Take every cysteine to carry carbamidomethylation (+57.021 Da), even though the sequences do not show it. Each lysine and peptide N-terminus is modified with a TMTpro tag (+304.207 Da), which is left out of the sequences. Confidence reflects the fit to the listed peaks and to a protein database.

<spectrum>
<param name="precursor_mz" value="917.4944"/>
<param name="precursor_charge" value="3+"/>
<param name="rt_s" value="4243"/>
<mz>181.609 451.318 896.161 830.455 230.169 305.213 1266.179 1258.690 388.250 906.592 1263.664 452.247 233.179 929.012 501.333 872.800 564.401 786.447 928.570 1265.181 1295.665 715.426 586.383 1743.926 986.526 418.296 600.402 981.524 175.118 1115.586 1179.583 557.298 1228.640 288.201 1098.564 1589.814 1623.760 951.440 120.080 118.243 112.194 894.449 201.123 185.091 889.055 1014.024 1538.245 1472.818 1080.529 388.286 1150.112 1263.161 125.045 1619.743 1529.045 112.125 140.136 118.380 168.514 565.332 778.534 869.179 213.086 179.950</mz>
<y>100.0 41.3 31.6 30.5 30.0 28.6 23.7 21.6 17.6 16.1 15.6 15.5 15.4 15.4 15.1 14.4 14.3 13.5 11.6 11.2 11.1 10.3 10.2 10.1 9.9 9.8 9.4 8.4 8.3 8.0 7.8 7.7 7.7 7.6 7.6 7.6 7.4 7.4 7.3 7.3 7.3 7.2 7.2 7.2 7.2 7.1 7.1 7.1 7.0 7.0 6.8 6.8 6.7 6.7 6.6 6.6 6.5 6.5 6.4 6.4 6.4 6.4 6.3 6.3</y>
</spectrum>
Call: M(+15.99)LVDDIGDVTITNDGATILK with a sodium ion in place of a proton (+21.982 Da) (unlocalised) - 0.90
Taxon: Homo sapiens; Measured neutral mass: 2749.461 Da
Peak labels: 451.32 [y1], 564.40 [y2], 778.53 [y4], 906.59 [y6], 1258.69 [y9], 1472.82 [y11], 786.45 [y12(2+)], 1743.93 [y14], 929.01 [y15(2+)], 986.53 [y16(2+)], 1150.11 [y19(2+)], 452.25 [b1], 565.33 [b2], 894.45 [b5], 1179.58 [b8], 501.33 [b2-64], 600.40 [b3-64], 715.43 [b4-64], 830.46 [b5-64], 1115.59 [b8-64], 896.16 [prec-64(3+)], 305.21 [cleaved tag]

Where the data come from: Organism: Homo sapiens. Experimental condition: material: Merkel cell carcinoma cells. Peptides were generated by digestion with trypsin. Mass spectrometer Orbitrap Eclipse, fragmentation HCD.